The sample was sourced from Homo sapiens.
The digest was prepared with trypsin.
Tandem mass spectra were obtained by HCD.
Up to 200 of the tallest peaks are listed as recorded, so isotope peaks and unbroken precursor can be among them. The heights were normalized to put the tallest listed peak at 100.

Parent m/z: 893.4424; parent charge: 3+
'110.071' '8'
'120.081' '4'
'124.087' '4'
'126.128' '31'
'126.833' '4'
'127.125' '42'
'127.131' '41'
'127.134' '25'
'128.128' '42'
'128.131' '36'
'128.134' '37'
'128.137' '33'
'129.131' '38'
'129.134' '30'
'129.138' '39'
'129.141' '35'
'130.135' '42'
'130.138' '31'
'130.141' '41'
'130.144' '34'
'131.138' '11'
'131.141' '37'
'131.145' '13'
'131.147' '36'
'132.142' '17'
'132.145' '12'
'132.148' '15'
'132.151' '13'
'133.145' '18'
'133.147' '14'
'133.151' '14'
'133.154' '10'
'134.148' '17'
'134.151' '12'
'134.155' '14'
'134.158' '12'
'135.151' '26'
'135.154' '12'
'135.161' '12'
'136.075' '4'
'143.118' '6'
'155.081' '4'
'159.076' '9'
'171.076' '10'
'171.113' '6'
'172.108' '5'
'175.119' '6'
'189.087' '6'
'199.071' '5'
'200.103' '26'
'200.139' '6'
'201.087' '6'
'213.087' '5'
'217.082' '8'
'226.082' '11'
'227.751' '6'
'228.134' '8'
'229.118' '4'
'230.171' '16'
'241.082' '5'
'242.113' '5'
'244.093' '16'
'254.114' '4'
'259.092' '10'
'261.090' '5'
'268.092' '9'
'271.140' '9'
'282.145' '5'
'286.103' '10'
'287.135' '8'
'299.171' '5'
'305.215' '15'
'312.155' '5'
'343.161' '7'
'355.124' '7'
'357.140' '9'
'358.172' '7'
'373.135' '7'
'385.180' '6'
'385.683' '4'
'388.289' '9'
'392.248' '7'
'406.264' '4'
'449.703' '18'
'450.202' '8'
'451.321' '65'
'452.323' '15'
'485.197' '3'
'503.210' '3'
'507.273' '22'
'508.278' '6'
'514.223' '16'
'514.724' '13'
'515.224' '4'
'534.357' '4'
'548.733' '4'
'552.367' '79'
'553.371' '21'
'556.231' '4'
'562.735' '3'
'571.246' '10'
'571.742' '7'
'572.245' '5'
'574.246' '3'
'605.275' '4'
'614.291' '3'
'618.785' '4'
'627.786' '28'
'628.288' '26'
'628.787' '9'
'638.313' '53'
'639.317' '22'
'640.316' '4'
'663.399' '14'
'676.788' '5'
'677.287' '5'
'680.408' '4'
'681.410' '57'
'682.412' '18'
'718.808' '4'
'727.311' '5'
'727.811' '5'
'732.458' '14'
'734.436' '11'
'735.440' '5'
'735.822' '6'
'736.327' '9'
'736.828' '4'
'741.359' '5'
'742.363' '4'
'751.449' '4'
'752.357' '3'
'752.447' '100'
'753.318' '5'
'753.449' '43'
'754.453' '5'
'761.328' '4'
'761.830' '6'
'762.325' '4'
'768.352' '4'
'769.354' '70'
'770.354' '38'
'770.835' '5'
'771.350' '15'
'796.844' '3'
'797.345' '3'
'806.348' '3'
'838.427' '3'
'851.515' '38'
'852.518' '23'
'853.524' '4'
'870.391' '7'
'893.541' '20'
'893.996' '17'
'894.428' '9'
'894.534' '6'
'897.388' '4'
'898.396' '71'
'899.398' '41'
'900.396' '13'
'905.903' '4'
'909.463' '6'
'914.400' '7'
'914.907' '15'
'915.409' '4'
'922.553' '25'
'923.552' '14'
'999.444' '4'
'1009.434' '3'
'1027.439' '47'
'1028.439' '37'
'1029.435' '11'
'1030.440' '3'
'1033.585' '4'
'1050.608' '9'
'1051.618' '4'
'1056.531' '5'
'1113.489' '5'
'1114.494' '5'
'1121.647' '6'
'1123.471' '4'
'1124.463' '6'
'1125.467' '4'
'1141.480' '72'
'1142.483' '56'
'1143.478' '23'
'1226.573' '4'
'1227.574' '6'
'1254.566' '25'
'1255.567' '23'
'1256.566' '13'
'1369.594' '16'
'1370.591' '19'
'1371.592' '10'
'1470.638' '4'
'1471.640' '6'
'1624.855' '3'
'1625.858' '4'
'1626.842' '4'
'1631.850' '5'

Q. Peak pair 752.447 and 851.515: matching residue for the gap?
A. A difference of 99.068 is observed; it matches valine (V), residue mass 99.068.

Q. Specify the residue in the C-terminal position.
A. Residue: lysine (K).

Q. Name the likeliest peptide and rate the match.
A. (tmtpro)-SDMMEENIDTSAQAVAETK(tmtpro)
Chance of being right: 0.99
Other contenders: none

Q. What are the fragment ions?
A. y1 451.321, y2 552.367, y3 681.410, y4 752.447, y5 851.515, y6 922.553, y7 1050.608, y8 1121.647, b1 392.248, b2 507.273, b3 638.313, b4 769.354, b5 898.396, b6 1027.439, b7 1141.480, b8 1254.566, b9 1369.594, b10 1470.638, y2-H2O 534.357, y3-H2O 663.399, y4-H2O 734.436, y7-NH3 1033.585, b6-H2O 1009.434, b7-H2O 1123.471, b7-NH3 1124.463, a4 741.359, a6 999.444, a7 1113.489, a8 1226.573, AV-CO internal 143.118, SA internal 159.076, TS-H2O internal 171.076, AV internal 171.113, AQ-CO internal 172.108, TS internal 189.087, DT-H2O internal 199.071, AQ internal 200.103, NI-CO internal 200.139, AE internal 201.087, DT internal 217.082, EN-H2O internal 226.082, NI internal 228.134, ID internal 229.118, EE-H2O internal 241.082, EN internal 244.093, EE internal 259.092, ME internal 261.090, AQA internal 271.140, SAQ internal 287.135, QAV internal 299.171, NID internal 343.161, EEN-H2O internal 355.124, SAQA internal 358.172, EEN internal 373.135, intact tag 305.215, tag reporter 126.128, tag reporter 127.125, tag reporter 127.131, tag reporter 127.134, tag reporter 128.128, tag reporter 128.131, tag reporter 128.134, tag reporter 128.137, tag reporter 129.131, tag reporter 129.134, tag reporter 129.138, tag reporter 129.141, tag reporter 130.135, tag reporter 130.138, tag reporter 130.141, tag reporter 130.144, tag reporter 131.138, tag reporter 131.141, tag reporter 131.145, tag reporter 131.147, tag reporter 132.142, tag reporter 132.145, tag reporter 132.148, tag reporter 132.151, tag reporter 133.145, tag reporter 133.147, tag reporter 133.151, tag reporter 133.154, tag reporter 134.148, tag reporter 134.151, tag reporter 134.155, tag reporter 134.158, tag reporter 135.151, tag reporter 135.154, tag reporter 135.161, y1 13C 452.323, b2 13C 508.278, y2 13C 553.371, b3 13C 639.317, b3 13C2 640.316, y3 13C 682.412, y4-H2O 13C 735.440, a4 13C 742.363, y4 13C 753.449, y4 13C2 754.453, b4 13C 770.354, y5 13C 852.518, y5 13C2 853.524, b5 13C 899.398, b5 13C2 900.396, y6 13C 923.552, b6 13C 1028.439, b6 13C2 1029.435, b6 13C3 1030.440, y7 13C 1051.618, a7 13C 1114.494, b7-NH3 13C 1125.467, b7 13C 1142.483, b7 13C2 1143.478, b8 13C 1255.567, b8 13C2 1256.566, b9 13C 1370.591, b9 13C2 1371.592, b10 13C 1471.640

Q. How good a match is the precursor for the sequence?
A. Calc. m/z 893.4430, error -0.7 ppm.